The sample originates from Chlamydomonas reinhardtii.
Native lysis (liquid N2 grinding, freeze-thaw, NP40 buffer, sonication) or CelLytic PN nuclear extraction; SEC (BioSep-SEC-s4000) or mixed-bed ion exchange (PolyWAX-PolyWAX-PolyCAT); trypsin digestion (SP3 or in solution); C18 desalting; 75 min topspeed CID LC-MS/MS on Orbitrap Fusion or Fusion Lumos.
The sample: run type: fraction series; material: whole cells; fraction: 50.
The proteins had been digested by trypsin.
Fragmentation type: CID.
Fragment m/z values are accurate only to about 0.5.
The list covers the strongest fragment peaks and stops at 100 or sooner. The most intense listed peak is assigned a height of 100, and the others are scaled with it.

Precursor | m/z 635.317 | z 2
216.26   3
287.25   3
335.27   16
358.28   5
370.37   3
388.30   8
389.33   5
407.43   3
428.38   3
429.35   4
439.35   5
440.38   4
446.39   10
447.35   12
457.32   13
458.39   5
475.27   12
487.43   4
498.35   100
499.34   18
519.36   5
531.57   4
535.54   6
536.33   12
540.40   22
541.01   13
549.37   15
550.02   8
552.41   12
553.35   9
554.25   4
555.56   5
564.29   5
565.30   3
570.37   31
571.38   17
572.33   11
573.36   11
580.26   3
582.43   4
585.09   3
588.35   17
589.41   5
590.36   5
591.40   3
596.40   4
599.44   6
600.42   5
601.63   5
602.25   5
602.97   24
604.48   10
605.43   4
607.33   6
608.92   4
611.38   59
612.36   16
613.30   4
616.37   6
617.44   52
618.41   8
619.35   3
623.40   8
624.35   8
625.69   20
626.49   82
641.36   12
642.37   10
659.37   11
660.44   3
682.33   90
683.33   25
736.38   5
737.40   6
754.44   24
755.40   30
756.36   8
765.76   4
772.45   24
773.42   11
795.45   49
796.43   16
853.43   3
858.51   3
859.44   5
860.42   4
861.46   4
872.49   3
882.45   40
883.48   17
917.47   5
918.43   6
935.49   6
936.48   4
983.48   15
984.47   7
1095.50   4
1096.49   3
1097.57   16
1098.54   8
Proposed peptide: TANTSLAIYC[Carbamidomethyl]R [99%]
Modified residues: carbamidomethylation on C10
Bond coverage: 9 of 10
From protein: Ribulose bisphosphate carboxylase large chain (rbcL, P00877)
Residues: 275-285
Neutral mass: 1268.619 Da
Specificity: one end was not made by the enzyme
Fragment matches:
- b_3+, 287.25
- y_2+, 335.27
- b_4+, 388.30
- b_5-H2O+, 457.32
- b_5-H2O+ 13C, 458.39
- b_5+, 475.27
- y_3+, 498.35
- y_3+ 13C, 499.34
- y_9++, 549.37
- b_6-H2O+, 570.37
- b_6+, 588.35
- b_6+ 13C, 589.41
- y_4+, 611.38
- y_4+ 13C, 612.36
- p-H2O++, 626.49
- b_7-H2O+, 641.36
- b_7+, 659.37
- b_7+ 13C, 660.44
- y_5+, 682.33
- y_5+ 13C, 683.33
- b_8-H2O+, 754.44
- b_8-NH3+, 755.40
- b_8-NH3+ 13C, 756.36
- b_8+, 772.45
- b_8+ 13C, 773.42
- y_6+, 795.45
- y_6+ 13C, 796.43
- y_7+, 882.45
- y_7+ 13C, 883.48
- b_9-H2O+, 917.47
- b_9-NH3+, 918.43
- b_9+, 935.49
- b_9+ 13C, 936.48
- y_8+, 983.48
- y_8+ 13C, 984.47
- b_10+, 1095.50
- b_10+ 13C, 1096.49
- y_9+, 1097.57
- y_9+ 13C, 1098.54